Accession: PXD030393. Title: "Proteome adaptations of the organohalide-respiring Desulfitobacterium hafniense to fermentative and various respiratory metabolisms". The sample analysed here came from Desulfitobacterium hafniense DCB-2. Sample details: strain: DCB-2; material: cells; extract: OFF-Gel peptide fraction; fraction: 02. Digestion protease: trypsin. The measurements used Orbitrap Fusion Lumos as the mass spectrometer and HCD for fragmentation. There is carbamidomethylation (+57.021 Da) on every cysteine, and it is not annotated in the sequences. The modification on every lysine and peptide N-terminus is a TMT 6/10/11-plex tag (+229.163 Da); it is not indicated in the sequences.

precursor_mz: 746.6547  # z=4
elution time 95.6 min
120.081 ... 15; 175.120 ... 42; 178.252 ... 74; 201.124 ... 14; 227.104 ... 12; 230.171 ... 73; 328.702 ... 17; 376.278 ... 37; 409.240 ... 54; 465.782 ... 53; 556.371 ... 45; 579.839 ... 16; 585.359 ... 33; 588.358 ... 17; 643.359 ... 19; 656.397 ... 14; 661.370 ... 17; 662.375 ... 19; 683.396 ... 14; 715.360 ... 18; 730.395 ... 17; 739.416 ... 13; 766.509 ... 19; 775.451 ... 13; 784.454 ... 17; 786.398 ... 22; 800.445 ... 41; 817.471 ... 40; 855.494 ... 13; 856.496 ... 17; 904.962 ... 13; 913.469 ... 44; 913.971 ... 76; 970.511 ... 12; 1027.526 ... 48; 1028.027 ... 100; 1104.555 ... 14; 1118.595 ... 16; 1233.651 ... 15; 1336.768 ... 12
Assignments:
y1 175.120
y6 817.471
y6++ 409.240
y7++ 465.782
y9++ 579.839
b5 715.360
b6 786.398
b16++ 913.469
b18++ 1027.526
y6-NH3 800.445
b16-NH3++ 904.962
internal PEFLR 643.359
immonium F 120.081
whole tag 230.171
b16++ isotope 913.971
b18++ isotope 1028.027
Call: GNANEAIRPVAATSEDLDIPEFLRR
Posterior probability: 0.90
Competing matches: n/a
Modified residues: only the fixed ones
Intensity explained: 58%
Cleavages seen: 6 of 24
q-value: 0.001
Protein: Cell division protein FtsZ (ftsZ, B8FT51)
Position in protein: 327-351
Precursor neutral mass: 2982.590 Da
Order not shown by the fragments: G1-E5, I7-D16, L17-D18, P20-R24